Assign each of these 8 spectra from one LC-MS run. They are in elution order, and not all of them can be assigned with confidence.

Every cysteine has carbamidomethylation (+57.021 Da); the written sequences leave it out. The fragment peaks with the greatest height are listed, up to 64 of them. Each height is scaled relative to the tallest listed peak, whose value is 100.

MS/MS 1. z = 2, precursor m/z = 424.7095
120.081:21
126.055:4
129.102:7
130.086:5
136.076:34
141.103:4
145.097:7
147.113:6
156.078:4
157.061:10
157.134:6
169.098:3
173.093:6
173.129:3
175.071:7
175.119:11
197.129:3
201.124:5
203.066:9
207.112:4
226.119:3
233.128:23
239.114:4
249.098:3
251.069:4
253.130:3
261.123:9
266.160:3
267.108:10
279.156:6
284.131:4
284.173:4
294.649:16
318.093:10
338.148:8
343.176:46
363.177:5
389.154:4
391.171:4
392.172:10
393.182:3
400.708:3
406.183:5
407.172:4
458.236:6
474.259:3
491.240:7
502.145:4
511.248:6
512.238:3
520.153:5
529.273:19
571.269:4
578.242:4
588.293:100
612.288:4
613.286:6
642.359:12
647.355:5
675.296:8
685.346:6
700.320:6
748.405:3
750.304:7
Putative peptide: no peptide assigned

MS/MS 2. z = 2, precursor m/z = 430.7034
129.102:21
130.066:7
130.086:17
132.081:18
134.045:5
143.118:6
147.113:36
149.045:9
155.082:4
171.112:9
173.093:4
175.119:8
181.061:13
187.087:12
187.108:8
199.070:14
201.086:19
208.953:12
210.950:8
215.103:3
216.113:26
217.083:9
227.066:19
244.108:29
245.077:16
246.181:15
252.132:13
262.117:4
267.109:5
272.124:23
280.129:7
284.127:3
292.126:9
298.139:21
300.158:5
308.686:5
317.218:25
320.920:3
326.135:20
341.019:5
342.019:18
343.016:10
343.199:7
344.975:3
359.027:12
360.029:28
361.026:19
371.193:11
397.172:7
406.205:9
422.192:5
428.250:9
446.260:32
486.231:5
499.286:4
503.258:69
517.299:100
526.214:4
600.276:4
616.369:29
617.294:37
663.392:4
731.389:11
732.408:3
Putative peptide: GWNPGSSR
Est. probability: 0.65
Assignments:
503.258	y5
617.294	y6
244.108	b2
216.113	a2
252.132	y5 2+
406.205	y4
175.119	y1
422.192	parent-NH3 2+
486.231	y5-NH3
600.276	y6-NH3
Looks chimeric with: EDVAEAVK, charge 2, m/z 430.72; its peaks: y1 147.113, b2 245.077, y2 246.181, y3 317.218, y4 446.260, y5 517.299, y6 616.369, y7 731.389

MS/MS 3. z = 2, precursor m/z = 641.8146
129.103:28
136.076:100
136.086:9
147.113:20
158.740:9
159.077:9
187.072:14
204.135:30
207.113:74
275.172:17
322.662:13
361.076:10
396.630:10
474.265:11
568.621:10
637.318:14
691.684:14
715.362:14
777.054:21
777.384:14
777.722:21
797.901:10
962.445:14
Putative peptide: unassigned

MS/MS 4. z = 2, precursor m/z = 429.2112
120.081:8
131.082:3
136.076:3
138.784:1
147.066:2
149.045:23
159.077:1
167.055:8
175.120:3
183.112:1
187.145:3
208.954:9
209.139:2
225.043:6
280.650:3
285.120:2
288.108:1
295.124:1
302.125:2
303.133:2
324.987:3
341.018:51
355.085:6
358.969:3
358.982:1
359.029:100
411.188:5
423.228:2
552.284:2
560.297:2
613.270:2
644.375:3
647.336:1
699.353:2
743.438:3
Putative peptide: SAFTEFR
Est. probability: 0.30
Assignments:
120.081	Imm-F
131.082	a2
175.120	y1
552.284	y4
699.353	y5
159.077	b2

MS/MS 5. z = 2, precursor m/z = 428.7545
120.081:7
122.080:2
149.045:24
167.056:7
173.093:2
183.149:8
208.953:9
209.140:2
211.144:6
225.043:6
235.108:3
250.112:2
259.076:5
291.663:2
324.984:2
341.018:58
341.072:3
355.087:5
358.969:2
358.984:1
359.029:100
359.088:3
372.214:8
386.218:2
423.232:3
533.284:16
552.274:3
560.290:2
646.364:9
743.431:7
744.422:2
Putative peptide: LPLFGGPR
Est. probability: 0.85
Species: Aspergillus oryzae
Assignments:
533.284	y5
646.364	y6
183.149	a2
372.214	y7 2+
120.081	Imm-F
743.431	y7
211.144	b2
386.218	y4

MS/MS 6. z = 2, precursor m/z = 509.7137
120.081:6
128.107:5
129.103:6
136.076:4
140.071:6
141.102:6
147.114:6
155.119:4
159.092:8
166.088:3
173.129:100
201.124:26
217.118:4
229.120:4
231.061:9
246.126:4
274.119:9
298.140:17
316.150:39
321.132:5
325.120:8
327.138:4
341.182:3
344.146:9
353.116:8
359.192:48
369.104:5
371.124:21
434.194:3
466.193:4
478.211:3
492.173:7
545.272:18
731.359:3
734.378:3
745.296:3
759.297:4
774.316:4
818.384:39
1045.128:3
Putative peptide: no confident match

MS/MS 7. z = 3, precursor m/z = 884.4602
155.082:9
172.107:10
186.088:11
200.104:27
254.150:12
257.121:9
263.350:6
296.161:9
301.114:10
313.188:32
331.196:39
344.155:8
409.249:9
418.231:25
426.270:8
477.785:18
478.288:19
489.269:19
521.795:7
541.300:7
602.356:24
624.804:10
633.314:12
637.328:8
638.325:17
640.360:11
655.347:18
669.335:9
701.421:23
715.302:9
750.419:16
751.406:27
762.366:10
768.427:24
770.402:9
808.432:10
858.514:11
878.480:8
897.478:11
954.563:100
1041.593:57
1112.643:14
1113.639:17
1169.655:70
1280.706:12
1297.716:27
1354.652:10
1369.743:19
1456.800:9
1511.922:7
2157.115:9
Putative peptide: unassigned

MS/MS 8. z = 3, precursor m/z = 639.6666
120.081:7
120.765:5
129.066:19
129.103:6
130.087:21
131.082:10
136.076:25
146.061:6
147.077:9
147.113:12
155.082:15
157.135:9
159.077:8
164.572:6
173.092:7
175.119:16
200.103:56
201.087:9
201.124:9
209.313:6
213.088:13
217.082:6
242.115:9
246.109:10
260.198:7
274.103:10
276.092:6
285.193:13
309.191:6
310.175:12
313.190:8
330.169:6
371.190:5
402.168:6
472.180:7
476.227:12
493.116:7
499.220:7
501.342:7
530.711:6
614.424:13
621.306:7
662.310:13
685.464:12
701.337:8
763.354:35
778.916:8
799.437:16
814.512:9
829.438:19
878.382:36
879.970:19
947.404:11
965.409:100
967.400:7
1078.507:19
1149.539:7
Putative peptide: ASTTEERDAAAEALVAAIK
Est. probability: 0.99
Species: Aspergillus oryzae
Assignments:
130.087	y1-NH3
829.438	y16 2+
879.970	y17 2+
614.424	y6
685.464	y7
147.113	y1
131.082	a2
814.512	y8
242.115	b3-H2O
778.916	y15 2+
159.077	b2
260.198	y2
501.342	y5
129.103	y1-H2O

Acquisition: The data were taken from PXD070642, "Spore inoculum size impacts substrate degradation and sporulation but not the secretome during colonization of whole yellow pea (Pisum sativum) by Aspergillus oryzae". Species in the dataset: Lathyrus oleraceus and Aspergillus oryzae RIB40. Aqueous extracts of colonized peas; SDC lysis, TCEP/CAA reduction-alkylation, Lys-C/trypsin digestion, C18 cleanup; nanoLC C18 85 min gradient, Orbitrap Exploris 480 DDA HCD, technical triplicates. Recorded for this sample: material: aqueous extract of colonized pea; time: 7 days; medium: whole yellow pea (solid-state fermentation). Proteins were digested with trypsin. The peptides were measured on Orbitrap Exploris 480.